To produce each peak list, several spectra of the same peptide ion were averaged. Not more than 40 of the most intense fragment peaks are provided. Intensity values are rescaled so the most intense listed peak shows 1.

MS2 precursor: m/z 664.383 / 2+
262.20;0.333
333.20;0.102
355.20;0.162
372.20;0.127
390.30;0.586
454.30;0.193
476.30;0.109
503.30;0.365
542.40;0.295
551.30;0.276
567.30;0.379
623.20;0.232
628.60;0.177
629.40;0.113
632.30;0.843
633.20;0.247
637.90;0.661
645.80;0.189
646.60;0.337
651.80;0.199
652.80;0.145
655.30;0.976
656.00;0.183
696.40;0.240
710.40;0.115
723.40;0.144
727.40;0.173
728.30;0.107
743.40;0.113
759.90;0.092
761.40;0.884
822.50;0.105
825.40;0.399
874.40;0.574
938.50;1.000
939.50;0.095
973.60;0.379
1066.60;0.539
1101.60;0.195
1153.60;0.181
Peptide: IIQVLEELQSR
Match probability: 0.99
Theoretical neutral mass: 1326.7507 Da; Cleavages seen: 9 of 10; Source protein: Nucleoporin nup85 (nup85, Q9UUE5); Order not fixed by the main ion series: none
Ion assignments:
b8 938.50
precursor-H2O²⁺ 655.30
y6 761.40
y5 632.30
y3 390.30
y7 874.40
b9 1066.60
b7 825.40
b5 567.30
y8 973.60
y4 503.30
y2 262.20
y9-H2O²⁺ 542.40
y9²⁺ 551.30
y5 isotope 633.20
b6 696.40
y9 1101.60
b4 454.30
b10 1153.60
b3 355.20
y3-H2O or y6-H2O²⁺ 372.20
y6-H2O 743.40
b8 isotope 939.50

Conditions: Source organism: Schizosaccharomyces pombe. Fragmentation method: CID. Fragment masses are of low resolution, good to about 0.5 m/z.